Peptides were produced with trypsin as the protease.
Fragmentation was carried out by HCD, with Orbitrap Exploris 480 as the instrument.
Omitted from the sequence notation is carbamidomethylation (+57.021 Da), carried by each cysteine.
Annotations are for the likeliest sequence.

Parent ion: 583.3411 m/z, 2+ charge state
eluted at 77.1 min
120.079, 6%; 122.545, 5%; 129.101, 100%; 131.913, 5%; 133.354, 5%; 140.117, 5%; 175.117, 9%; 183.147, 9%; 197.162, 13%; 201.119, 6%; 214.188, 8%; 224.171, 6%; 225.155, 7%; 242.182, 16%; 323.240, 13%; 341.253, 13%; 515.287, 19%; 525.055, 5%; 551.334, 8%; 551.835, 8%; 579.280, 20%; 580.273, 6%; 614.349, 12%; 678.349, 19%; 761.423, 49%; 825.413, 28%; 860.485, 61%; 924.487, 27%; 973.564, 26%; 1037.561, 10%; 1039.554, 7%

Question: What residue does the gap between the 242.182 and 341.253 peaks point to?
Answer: Between the peaks lies a gap of 99.071, matching valine (V), for which the residue mass is 99.068.

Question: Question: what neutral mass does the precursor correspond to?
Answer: The m/z less the proton mass (1.00728), all multiplied by 2, is 1164.668 Da.

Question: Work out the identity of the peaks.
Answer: imm. F at 120.08 | y1 at 175.12 | internal SL at 201.12 | a2 at 214.19 | b2-H2O at 224.17 | b2-NH3 at 225.16 | b2 at 242.18 | b3-H2O at 323.24 | b3 at 341.25 | y5-CH4SO at 515.29 | precursor-CH4SO^2 at 551.33 | precursor-CH4SO^2+i at 551.84 | y5 at 579.28 | y6-CH4SO at 614.35 | y6 at 678.35 | y7-CH4SO at 761.42 | y7 at 825.41 | y8-CH4SO at 860.49 | y8 at 924.49 | y9-CH4SO at 973.56 | y9 at 1037.56

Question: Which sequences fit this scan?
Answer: KLVFVGM(+15.99)SLR - near certain, 99%

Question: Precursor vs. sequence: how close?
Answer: Calculation gives m/z 583.3417, hence an error of -1.1 ppm.

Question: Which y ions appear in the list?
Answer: y1, y5, y6, y7, y8 and y9.